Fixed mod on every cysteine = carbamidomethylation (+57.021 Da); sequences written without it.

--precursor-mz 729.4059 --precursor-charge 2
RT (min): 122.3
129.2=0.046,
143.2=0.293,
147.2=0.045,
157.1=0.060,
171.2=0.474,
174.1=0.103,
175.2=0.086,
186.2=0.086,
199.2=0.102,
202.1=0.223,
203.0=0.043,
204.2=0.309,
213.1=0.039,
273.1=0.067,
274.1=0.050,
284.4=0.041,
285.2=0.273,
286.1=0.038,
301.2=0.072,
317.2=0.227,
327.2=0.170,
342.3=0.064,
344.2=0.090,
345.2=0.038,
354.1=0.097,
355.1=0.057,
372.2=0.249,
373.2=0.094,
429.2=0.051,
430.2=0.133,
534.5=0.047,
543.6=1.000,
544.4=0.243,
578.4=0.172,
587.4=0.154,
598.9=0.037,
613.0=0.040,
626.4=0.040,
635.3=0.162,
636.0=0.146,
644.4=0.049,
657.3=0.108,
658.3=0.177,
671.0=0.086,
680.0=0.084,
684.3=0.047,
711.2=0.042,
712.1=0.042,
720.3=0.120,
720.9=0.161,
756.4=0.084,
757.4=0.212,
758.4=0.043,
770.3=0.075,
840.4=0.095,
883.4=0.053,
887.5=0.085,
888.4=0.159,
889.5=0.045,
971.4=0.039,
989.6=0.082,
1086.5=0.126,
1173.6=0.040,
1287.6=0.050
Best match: VANSPTMVN[Deamidated]LLLGK [55%]; or something unlisted [45%]
Measured neutral mass: 1456.797 Da
Interpreted peaks: 147.2 is y1, 204.2 is y2, 317.2 is y3, 430.2 is y4, 658.3 is y6, 757.4 is y7, 888.4 is y8, 989.6 is y9, 1086.5 is y10, 1173.6 is y11, 587.4 is y11(2+), 1287.6 is y12, 644.4 is y12(2+), 680.0 is y13(2+), 171.2 is b2, 285.2 is b3, 372.2 is b4, 129.2 is y1-18, 186.2 is y2-18, 971.4 is y9-18, 578.4 is y11-18(2+), 671.0 is y13-18(2+), 354.1 is b4-18, 684.3 is b7-17, 143.2 is a2, 344.2 is a4, 543.6 is y5 or y10(2+), 720.3 is parent-18(2+), 758.4 is y7 isotope, 889.5 is y8 isotope

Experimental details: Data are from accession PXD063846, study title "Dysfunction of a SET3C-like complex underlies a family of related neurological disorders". Sample origin: Mus musculus. The study asks how neurodevelopmental disorder genes TBLR1, ANKRD11 and SETD5 assemble with the NCoR corepressor into a SET3C-like complex, and whether pathogenic missense mutations disrupt it. Tagged wild-type or mutant baits (TBLR1-mCherry in TBLR1-null Flp-In T-REx 293 cells, EGFP-ANKRD11, EGFP-SETD5) were immunoprecipitated in triplicate transfections and co-purifying proteins were identified by mass spectrometry. Recorded for this sample: material: cells; treatment: bait: wild-type EGFP-ANKRD11. Proteins were digested with trypsin. The experiment used HCD for fragmentation. Fragment masses are of low resolution, good to about 0.5 m/z.